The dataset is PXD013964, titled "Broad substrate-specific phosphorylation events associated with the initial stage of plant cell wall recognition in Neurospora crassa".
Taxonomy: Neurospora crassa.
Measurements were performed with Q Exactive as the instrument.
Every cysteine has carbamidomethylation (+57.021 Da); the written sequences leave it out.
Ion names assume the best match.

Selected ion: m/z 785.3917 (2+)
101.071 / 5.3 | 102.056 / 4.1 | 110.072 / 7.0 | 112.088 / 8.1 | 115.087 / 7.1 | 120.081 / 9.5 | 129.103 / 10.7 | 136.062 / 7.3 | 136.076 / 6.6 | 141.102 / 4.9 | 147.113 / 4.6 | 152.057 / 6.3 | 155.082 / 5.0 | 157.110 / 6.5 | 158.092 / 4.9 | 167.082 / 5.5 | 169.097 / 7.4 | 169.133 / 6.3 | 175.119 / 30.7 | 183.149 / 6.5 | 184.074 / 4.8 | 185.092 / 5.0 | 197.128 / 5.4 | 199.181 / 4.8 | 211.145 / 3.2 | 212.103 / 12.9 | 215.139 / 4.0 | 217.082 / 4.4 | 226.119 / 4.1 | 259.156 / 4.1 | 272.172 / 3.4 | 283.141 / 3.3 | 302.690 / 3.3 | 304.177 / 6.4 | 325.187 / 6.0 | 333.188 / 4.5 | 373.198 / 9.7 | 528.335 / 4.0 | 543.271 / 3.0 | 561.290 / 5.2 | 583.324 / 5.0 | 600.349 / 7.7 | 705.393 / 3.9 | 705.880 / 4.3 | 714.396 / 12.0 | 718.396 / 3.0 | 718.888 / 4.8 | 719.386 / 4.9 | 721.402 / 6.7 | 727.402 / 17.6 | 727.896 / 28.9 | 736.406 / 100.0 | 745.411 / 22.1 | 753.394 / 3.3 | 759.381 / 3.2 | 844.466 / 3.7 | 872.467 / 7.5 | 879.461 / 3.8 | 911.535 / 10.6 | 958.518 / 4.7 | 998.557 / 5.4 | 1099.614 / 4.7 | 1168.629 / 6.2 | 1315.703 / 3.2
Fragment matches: 175.12 [y1 +R]; 600.35 [y5]; 911.54 [y8 +PTL]; 998.56 [y9 +S]; 1099.61 [y10 +T]; 304.18 [b2 +RF]; 157.11 [y1-H2O]; 158.09 [y1-NH3]; 583.32 [y5-NH3]; 1168.63 [y11-H3PO4]; 1315.70 [y12-H3PO4]; 373.20 [b3-H3PO4]; 759.38 [b7-H3PO4]; 872.47 [b8-H3PO4]; 736.41 [p-H3PO4(2+)]; 167.08 [int(SP-H2O)]; 183.15 [int(LP-CO)]; 185.09 [int(SP)]; 197.13 [int(TL-H2O)]; 211.15 [int(LP)]; 212.10 [int(PN)]; 215.14 [int(TL)]; 325.19 [int(LPN)]; 112.09 [Imm-R-NH3]; 120.08 [Imm-F]
Candidate: RFS(+79.97)TSPTLPNLTR - strong, 95%
PTMs: phosphorylation on S3; Elemental formula: C65H109N20O23P; Mass error: -1.5 ppm; Bonds covered: 6 of 12; Residues whose order the peaks leave open: R1-F2, P6-L8, P9-T12